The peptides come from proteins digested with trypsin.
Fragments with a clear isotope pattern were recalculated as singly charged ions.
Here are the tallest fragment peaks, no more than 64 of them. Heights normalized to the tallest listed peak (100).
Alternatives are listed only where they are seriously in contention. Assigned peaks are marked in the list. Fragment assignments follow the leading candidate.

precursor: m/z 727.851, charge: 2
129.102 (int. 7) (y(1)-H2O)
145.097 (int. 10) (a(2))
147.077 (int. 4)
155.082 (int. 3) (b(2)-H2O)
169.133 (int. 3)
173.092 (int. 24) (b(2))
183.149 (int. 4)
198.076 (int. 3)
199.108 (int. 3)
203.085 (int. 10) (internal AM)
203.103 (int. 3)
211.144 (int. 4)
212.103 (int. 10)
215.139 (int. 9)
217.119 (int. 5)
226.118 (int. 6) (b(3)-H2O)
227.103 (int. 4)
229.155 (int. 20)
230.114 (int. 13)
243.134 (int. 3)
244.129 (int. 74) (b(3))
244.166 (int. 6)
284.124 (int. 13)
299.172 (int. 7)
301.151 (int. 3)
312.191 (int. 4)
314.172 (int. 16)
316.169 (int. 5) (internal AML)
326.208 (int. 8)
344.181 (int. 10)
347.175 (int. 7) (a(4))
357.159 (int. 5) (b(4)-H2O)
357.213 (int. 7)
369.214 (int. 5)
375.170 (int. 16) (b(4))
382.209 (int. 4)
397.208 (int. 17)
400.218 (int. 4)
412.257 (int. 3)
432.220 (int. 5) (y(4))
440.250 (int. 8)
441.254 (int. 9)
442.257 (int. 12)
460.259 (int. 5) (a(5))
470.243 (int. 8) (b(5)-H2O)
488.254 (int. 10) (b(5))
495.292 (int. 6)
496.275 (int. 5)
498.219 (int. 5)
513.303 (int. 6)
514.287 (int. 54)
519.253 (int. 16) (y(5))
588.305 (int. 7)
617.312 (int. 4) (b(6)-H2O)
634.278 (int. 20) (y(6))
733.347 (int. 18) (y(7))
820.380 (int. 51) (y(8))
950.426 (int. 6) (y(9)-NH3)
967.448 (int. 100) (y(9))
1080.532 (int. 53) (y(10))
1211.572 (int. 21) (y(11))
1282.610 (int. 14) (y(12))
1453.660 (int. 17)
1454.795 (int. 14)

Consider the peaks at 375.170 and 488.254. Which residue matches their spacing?
The spacing comes out at 113.084. That corresponds to leucine or isoleucine (L/I), residue mass 113.084.

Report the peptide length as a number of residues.
Its length is 14 residues.

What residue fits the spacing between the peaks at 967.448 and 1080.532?
The interval measures 113.084 and matches leucine or isoleucine (L/I), residue mass 113.084.

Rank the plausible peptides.
TAAMLFSVDSGNNK (confidence 0.99)

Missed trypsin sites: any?
No missed cleavages.

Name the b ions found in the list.
b2, b3, b4 and b5.

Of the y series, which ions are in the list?
y4, y5, y6, y7, y8, y9, y10, y11 and y12.